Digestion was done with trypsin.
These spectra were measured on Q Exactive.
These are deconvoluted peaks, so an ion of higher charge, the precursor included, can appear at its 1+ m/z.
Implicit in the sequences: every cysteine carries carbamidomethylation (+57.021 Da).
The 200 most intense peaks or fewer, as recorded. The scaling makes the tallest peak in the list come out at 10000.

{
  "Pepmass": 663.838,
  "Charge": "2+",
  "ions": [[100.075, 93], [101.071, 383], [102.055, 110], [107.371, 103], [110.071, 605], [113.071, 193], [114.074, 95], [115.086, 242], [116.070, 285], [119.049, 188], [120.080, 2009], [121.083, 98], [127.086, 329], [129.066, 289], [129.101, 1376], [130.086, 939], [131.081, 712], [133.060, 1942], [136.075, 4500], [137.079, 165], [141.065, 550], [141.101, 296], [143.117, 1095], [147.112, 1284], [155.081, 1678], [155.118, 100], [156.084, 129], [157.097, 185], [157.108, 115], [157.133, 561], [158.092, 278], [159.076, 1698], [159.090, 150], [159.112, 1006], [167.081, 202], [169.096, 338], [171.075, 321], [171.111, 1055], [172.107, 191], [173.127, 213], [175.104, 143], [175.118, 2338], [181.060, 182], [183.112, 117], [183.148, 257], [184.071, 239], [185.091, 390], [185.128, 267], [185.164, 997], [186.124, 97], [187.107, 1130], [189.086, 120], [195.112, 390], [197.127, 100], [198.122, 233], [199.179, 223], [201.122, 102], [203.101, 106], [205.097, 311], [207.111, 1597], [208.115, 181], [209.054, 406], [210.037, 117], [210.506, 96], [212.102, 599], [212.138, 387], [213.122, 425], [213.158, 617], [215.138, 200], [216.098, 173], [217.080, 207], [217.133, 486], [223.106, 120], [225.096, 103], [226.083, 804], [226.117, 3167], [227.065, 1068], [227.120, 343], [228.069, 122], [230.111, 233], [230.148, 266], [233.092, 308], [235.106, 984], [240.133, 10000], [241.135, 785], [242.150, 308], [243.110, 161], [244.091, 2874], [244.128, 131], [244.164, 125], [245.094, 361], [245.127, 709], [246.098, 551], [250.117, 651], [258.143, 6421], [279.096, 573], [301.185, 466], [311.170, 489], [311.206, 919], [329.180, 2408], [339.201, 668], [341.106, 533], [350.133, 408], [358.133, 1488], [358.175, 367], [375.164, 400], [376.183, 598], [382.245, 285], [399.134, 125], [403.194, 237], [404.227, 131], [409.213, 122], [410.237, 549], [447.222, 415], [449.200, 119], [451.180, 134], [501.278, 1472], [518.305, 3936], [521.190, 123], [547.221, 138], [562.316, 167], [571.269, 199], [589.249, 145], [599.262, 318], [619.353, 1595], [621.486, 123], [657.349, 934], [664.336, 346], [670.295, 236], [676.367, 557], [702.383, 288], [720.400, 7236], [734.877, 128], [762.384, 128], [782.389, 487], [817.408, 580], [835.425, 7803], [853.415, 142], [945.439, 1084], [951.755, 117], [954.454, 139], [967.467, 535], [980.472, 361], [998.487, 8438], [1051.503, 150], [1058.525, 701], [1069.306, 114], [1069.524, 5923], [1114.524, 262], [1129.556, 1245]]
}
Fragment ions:
  175.12 y1
  518.31 y4
  619.35 y5
  720.40 y6
  835.43 y7
  998.49 y8
  1069.52 y9
  159.08 b2
  258.14 b3
  329.18 b4
  157.11 y1-18
  158.09 y1-17
  404.23 y3-17
  501.28 y4-17
  702.38 y6-18
  817.41 y7-18
  409.21 y7-18^2
  980.47 y8-18
  141.07 b2-18
  240.13 b3-18
  311.17 b4-18
  131.08 a2
  230.15 a3
  301.19 a4
  143.12 VA-28 internal
  159.11 SV-28 internal
  169.10 SV-18 internal
  171.11 VA internal
  185.09 TT-18 internal
  187.11 SV internal
  189.09 DT-28 internal
  203.10 TT internal
  207.11 AY-28 internal
  217.08 DT internal
  217.13 PF-28 internal
  235.11 AY internal
  245.13 PF internal
  279.10 YD internal
  350.13 AYD internal
  447.22 TTPF internal
  449.20 VAYD internal
  451.18 AYDT internal
  120.08 imm(F)
  136.08 imm(Y)
  121.08 imm(F)+i
  137.08 imm(Y)+i
  208.12 AY-28 internal+i
  241.14 b3-18+i
Ranked matches: {"ASVAYDTTPFVR": "99%"}
Elemental formula: C60H91N15O19
Calculated monoisotopic mass: 1325.6616 Da
Backbone bonds with an ion: 8 of 11